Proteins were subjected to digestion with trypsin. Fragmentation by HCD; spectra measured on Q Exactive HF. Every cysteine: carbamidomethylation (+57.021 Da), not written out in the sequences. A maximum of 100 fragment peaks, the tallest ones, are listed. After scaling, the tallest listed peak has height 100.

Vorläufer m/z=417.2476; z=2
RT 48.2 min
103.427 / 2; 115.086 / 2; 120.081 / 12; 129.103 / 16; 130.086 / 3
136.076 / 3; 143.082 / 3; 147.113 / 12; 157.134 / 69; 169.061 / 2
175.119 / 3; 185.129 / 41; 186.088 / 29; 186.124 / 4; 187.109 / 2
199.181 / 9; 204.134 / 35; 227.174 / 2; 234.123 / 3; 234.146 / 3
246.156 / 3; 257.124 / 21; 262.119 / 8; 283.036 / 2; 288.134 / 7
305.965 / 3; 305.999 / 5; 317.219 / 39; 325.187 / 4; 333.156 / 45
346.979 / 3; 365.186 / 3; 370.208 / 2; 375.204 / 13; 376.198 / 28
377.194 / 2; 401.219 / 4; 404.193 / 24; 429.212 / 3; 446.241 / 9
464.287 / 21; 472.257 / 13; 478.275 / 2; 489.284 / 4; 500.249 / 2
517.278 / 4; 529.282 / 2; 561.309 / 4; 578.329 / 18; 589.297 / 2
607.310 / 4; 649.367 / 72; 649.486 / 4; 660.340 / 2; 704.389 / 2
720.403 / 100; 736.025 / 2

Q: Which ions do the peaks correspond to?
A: 115.086 (int. AA-CO), 120.081 (Imm-F), 129.103 (y1-H2O), 130.086 (y1-NH3), 143.082 (int. AA), 147.113 (y1), 157.134 (a2), 185.129 (b2), 186.088 (int. AN), 186.124 (y2-H2O), 187.109 (y2-NH3), 204.134 (y2), 234.123 (int. NF-CO), 257.124 (int. AAN), 262.119 (int. NF), 317.219 (y3), 325.187 (y6^2+), 333.156 (int. ANF), 370.208 (b4), 375.204 (int. NFL), 404.193 (int. AANF), 446.241 (int. ANFL), 464.287 (y4), 489.284 (a5), 500.249 (b5-NH3), 517.278 (b5), 561.309 (y5-NH3), 578.329 (y5), 649.367 (y6), 720.403 (y7)

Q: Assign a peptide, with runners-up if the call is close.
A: IAANFLGK
Chance of being right: 0.99

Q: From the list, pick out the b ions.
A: b2, b4 and b5.